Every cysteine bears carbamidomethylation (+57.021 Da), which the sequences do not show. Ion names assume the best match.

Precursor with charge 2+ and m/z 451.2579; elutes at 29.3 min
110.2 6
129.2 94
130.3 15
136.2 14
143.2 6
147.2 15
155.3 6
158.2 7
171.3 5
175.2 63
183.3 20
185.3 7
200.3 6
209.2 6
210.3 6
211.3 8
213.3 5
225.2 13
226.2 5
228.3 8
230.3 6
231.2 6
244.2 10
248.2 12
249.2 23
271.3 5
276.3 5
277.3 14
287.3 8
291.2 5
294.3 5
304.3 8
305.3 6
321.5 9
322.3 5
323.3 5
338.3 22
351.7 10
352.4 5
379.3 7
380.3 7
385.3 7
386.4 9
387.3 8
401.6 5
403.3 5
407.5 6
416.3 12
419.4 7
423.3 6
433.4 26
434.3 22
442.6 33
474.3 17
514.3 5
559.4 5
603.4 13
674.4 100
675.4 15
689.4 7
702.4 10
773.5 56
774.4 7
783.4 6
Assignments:
175.2 → y1 +R
304.3 → y2 +E
403.3 → y3 +V
474.3 → y4 +A
603.4 → y5 +E
674.4 → y6 +A
773.5 → y7 +V
228.3 → b2 +KV
158.2 → y1-NH3
287.3 → y2-NH3
385.3 → y3-H2O
210.3 → b2-H2O
211.3 → b2-NH3
200.3 → a2
271.3 → a3
442.6 → prec-H2O++
675.4 → y6 iso1
774.4 → y7 iso1
Possible peptides: {"KVAEAVER": "confident"}
Modified residues: none
Error: -1.8 ppm
Explained intensity: 42%
Backbone bonds with an ion: 7 of 7
Precursor neutral mass: 900.501 Da
Order taken from the database: none

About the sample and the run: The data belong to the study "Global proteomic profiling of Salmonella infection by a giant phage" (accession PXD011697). The biological source of the sample is Salmonella phage SPN3US. Recorded for this sample: material: cells; medium: M9CA medium with glucose. The enzyme used for digestion was trypsin. Instrument of acquisition: Orbitrap Fusion Lumos. The fragment scans are low resolution (about ±0.5 m/z).